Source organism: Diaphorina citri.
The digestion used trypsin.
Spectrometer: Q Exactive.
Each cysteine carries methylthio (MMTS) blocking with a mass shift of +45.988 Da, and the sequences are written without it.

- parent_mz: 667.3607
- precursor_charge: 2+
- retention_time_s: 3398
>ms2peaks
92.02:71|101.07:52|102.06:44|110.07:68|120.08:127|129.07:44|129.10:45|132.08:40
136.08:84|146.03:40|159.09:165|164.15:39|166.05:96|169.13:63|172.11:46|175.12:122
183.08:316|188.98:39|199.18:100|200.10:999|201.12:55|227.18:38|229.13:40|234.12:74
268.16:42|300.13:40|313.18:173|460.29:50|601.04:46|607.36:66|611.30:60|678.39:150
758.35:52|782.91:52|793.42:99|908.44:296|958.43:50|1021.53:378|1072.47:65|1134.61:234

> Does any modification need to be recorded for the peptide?
No, none to report.

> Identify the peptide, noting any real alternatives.
AQILDDAFTLAR, 0.99

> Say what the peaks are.
y1 175.12 | y4 460.29 | y5 607.36 | y6 678.39 | y7 793.42 | y8 908.44 | y9 1021.53 | y10 1134.61 | b2 200.10 | b3 313.18 | y2-17 229.13 | b2-17 183.08 | a2 172.11 | internal-IL-28 199.18 | internal-IL 227.18 | imm. Q 101.07 | imm. F 120.08

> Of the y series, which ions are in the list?
y1, y4, y5, y6, y7, y8, y9 and y10.

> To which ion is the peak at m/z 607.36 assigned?
m/z 607.36 corresponds to y5, i.e. the last 5 residues (FTLAR), charge 1+.

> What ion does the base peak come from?
The peak at m/z 200.10 comes from b2, that is, the first 2 residues (AQ), charge 1+.

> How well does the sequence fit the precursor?
Calculated m/z: 667.3592; error: +2.3 ppm.